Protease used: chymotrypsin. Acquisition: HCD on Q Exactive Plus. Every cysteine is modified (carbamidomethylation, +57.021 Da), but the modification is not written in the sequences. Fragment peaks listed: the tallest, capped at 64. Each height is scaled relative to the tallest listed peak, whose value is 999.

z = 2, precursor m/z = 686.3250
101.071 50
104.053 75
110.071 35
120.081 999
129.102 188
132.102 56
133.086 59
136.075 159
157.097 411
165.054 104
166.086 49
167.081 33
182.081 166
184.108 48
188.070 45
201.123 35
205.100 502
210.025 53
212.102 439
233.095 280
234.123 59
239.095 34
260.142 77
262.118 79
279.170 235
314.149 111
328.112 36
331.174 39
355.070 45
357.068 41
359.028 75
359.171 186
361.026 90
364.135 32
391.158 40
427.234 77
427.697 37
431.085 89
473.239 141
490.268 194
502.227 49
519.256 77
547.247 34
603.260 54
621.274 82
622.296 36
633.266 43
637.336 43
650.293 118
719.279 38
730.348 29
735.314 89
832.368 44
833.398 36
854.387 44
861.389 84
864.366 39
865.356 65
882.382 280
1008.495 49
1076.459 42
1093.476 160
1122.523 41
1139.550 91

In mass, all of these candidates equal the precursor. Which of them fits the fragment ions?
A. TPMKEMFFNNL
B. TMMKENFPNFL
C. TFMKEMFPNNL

Choose B, TMMKENFPNFL.

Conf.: 99%
Ion assignments: 104.053 [imm. M], 120.081 [imm. F], 132.102 [y1], 184.108 [PN-CO internal], 205.100 [a2], 212.102 [PN internal], 233.095 [b2], 234.123 [NF-CO internal], 260.142 [MK internal], 262.118 [NF internal], 279.170 [y2], 359.171 [NFP internal], 364.135 [b3], 391.158 [ENF internal], 473.239 [y4-NH3], 490.268 [y4], 519.256 [KENF internal], 547.247 [b9^2+], 603.260 [b5-H2O], 621.274 [b5], 637.336 [y5], 735.314 [b6], 854.387 [a7], 864.366 [b7-H2O], 865.356 [b7-NH3], 882.382 [b7], 1076.459 [b9-NH3], 1093.476 [b9], 1122.523 [y9-NH3], 1139.550 [y9]